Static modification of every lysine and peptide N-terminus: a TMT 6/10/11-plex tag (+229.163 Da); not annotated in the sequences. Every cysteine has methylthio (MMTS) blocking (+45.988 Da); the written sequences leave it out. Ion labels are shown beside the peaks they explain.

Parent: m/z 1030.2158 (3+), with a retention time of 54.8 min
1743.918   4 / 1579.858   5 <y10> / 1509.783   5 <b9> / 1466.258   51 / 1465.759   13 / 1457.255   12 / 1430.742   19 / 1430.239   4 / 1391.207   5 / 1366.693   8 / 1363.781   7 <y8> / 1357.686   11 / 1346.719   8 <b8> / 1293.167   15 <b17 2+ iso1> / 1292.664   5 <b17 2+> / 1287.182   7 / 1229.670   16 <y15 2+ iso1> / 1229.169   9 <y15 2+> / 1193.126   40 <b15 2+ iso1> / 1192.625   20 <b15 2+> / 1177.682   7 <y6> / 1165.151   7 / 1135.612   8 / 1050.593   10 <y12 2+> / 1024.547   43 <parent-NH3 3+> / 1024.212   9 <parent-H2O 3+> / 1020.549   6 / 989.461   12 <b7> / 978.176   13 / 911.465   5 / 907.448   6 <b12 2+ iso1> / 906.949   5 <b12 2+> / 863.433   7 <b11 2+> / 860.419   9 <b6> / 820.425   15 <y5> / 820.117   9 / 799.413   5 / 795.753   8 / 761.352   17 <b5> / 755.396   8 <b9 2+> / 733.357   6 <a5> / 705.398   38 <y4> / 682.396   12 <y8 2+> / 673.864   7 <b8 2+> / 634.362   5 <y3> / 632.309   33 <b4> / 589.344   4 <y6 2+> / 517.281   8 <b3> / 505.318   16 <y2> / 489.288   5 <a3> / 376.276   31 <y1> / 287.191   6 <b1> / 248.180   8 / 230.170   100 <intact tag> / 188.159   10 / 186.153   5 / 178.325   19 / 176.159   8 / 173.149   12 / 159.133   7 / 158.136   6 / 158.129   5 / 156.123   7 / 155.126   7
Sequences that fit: {"GTEDEVEKYSESVKDAQ(+0.98)EK": "high"}
Calculated monoisotopic mass: 3087.6271 Da
Precursor error: -0.5 ppm
Backbone bonds with an ion: 16 of 18
Protein: Tropomyosin beta chain (Tpm2, P58774)
Location: 52-70
Precursor neutral mass: 3087.626 Da
Order not fixed by the main ion series: T2-E3, S10-E11

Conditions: Sample origin: Mus musculus. Conditions of this sample: strain: C57BL/6J; material: quadriceps muscle; extract: TiO2 phosphopeptide enrichment (acetyl-lysine flow-through); sex: female; mixed groups: young, aged, aged + Corylin, pooled reference. Proteolysis: trypsin. The spectra were recorded on Orbitrap Fusion Lumos.